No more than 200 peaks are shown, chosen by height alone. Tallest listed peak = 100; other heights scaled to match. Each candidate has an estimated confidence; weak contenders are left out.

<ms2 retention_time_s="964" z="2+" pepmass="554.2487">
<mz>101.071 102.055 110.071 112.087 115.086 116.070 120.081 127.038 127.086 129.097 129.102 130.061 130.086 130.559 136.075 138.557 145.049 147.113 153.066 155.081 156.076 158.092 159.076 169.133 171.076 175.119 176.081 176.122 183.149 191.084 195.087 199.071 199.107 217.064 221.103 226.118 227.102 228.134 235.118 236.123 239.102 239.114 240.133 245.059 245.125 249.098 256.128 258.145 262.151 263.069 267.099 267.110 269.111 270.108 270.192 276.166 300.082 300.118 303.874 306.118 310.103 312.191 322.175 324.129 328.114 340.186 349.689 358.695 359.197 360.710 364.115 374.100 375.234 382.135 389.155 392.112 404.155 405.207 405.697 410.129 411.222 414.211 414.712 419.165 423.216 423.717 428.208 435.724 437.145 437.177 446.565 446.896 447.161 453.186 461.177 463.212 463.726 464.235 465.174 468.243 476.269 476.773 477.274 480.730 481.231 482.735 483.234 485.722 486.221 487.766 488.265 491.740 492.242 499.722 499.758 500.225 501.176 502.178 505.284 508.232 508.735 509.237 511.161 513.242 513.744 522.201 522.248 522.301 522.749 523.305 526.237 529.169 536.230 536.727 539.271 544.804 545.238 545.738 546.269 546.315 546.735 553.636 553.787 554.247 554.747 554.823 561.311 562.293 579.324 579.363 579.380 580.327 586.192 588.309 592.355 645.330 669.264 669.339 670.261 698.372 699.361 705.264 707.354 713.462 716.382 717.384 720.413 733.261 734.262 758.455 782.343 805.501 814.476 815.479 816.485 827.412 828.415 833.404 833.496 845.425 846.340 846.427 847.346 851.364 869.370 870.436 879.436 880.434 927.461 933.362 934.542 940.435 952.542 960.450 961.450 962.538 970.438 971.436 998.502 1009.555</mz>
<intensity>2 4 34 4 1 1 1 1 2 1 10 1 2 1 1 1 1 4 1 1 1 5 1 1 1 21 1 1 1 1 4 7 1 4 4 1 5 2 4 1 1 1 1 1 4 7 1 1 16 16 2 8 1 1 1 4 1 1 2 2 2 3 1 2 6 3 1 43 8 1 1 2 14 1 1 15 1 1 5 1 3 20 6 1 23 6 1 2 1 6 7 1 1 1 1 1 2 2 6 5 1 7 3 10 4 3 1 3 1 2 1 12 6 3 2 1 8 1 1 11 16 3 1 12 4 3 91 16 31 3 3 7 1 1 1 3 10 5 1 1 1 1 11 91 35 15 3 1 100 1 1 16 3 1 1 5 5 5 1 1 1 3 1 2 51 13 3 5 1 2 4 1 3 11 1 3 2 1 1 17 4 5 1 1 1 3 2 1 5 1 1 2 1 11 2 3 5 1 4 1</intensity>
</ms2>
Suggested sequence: M(ox)DEHGFISR - 99%
Elemental formula: C46H70N14O16S | From protein: Heat shock protein beta-3 (HSPB3, Q12988) | Protein positions: 104-112 | Order not shown by the fragments: none
Peak identities: 102.055 = immonium E, 110.071 = immonium H, 112.087 = immonium R-NH3, 120.081 = immonium F, 158.092 = y1-NH3, 175.119 = y1, 176.122 = y1 M+1, 195.087 = internal-HG, 199.071 = b2-CH4SO, 239.114 = internal-EH-CO, 245.059 = b2-H2O, 245.125 = y2-NH3, 249.098 = internal-EH-H2O, 262.151 = y2, 263.069 = b2, 267.110 = internal-EH, 306.118 = internal-EHG-H2O, 324.129 = internal-EHG, 328.114 = b3-CH4SO, 349.689 = y6-H2O++, 358.695 = y6++, 359.197 = y6++ M+1, 364.115 = a3, 374.100 = b3-H2O, 375.234 = y3, 382.135 = internal-DEH, 392.112 = b3, 414.211 = y7-H2O++, 414.712 = y7-H2O++ M+1, 423.216 = y7++, 423.717 = y7++ M+1, 465.174 = b4-CH4SO, 480.730 = y8++, 481.231 = y8++ M+1, 501.176 = a4, 502.178 = a4 M+1, 511.161 = b4-H2O, 522.248 = precursor-CH4SO++, 522.301 = y4, 522.749 = precursor-CH4SO++ M+1, 523.305 = y4 M+1, 529.169 = b4, 545.238 = precursor-H2O++, 545.738 = precursor-H2O++ M+1, 554.247 = precursor++, 554.747 = precursor++ M+1, 561.311 = y5-H2O, 562.293 = y5-NH3, 579.324 = y5, 580.327 = y5 M+1, 586.192 = b5, 669.264 = b6-CH4SO, 670.261 = b6-CH4SO M+1, 698.372 = y6-H2O, 699.361 = y6-NH3, 705.264 = a6, 716.382 = y6, 717.384 = y6 M+1, 733.261 = b6, 734.262 = b6 M+1, 782.343 = b7-CH4SO, 827.412 = y7-H2O, 828.415 = y7-H2O M+1, 845.425 = y7, 846.340 = b7, 846.427 = y7 M+1, 847.346 = b7 M+1, 960.450 = y8, 961.450 = y8 M+1

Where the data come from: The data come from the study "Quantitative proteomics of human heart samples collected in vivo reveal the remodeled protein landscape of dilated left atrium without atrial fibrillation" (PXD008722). Taxon: Homo sapiens. The peptides result from digestion with trypsin. Instrument and fragmentation method: Q Exactive, HCD.